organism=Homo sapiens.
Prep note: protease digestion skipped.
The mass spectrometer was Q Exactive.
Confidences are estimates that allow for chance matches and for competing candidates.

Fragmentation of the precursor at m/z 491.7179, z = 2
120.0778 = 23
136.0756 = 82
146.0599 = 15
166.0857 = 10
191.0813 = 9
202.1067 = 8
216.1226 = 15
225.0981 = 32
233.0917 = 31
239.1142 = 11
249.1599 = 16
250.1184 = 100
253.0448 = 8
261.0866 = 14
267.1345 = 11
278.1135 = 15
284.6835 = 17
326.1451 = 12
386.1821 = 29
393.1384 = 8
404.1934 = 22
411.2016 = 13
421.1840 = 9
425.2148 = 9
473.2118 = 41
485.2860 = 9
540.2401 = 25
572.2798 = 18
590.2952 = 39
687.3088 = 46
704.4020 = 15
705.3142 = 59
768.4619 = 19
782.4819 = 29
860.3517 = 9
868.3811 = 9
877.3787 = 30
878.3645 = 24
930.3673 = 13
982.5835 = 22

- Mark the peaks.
  y(1) at 166.0857 | y(2) at 267.1345 | y(3) at 404.1934 | y(5) at 590.2952 | y(6) at 705.3142 | y(7) at 868.3811 | b(2) at 278.1135 | b(3) at 393.1384 | y(3)-H2O at 386.1821 | y(4)-H2O at 473.2118 | y(5)-H2O at 572.2798 | y(6)-H2O at 687.3088 | b(2)-NH3 at 261.0866 | a(2) at 250.1184 | int. SH at 225.0981 | int. HT at 239.1142 | int. SHT at 326.1451 | int. VSHT at 425.2148 | imm Y at 136.0756

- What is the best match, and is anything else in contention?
  NYDVSHTF (high, 99%)

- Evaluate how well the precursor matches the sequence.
  A theoretical m/z of 491.7169 puts the error at +2.1 ppm.

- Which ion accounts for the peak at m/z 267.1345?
  Assignment for m/z 267.1345: y(2), i.e. the last 2 residues (TF), charge 1+.

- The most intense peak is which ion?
  m/z 250.1184 is a(2): the first 2 residues (NY), charge 1+, minus CO.